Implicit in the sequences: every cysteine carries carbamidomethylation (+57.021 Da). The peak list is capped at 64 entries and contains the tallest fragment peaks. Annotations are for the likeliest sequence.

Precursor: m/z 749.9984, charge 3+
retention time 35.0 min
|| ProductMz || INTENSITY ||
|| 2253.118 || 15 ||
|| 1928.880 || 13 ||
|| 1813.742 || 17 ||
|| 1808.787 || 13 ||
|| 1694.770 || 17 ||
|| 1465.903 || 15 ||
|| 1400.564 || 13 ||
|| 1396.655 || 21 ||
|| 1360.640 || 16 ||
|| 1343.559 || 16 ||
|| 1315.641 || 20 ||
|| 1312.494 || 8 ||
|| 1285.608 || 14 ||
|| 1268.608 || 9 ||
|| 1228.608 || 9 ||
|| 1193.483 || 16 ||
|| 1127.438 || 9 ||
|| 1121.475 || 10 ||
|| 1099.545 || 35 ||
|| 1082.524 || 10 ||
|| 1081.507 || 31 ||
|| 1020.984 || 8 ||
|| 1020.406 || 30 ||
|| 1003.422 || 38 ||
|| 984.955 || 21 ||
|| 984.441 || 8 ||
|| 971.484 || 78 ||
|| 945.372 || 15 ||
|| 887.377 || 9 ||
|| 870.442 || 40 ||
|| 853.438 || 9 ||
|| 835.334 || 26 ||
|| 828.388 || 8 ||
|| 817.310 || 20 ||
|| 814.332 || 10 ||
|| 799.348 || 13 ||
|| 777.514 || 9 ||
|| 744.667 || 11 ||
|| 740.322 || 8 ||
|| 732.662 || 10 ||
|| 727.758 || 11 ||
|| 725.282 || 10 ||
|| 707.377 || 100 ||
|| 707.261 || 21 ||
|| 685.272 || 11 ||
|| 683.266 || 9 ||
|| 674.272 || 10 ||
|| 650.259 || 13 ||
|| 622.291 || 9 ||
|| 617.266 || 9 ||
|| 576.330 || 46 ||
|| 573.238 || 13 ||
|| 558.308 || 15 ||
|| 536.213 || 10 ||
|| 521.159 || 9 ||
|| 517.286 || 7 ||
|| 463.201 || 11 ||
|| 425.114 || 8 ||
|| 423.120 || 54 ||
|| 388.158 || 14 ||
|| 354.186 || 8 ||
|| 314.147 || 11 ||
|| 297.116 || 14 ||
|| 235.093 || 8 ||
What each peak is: 576.330 (y5) | 707.377 (y6 +M) | 354.186 (y6++) | 870.442 (y7 +Y) | 971.484 (y8 +T) | 1099.545 (y9 +Q) | 1228.608 (y10 +E) | 1285.608 (y11 +G) | 423.120 (b3 +MMC) | 536.213 (b4 +L) | 707.261 (b6 +NG) | 835.334 (b7 +Q) | 1020.406 (b9 +QG) | 1082.524 (y9-NH3) | 1268.608 (y11-NH3) | 1396.655 (y12-NH3) | 1694.770 (y15-H2O) | 984.441 (y17-H2O++) | 984.955 (y17-NH3++) | 817.310 (b7-H2O) | 945.372 (b8-H2O) | 235.093 (a2) | 314.147 (int(GQQ))
Proposed peptide: MMCLNGQQGEQTYMSTLQK, near certain
Mods: only the fixed ones | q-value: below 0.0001 | From protein: Heat shock protein HslJ (SAMN05444388_102316, A0A1M5IZ63) | Protein's organism: Flavobacterium johnsoniae | Precursor neutral mass: 2246.973 Da

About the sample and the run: Derived from Flavobacterium johnsoniae. Proteins were cut into peptides with trypsin. Measurements were performed with timsTOF Pro as the instrument.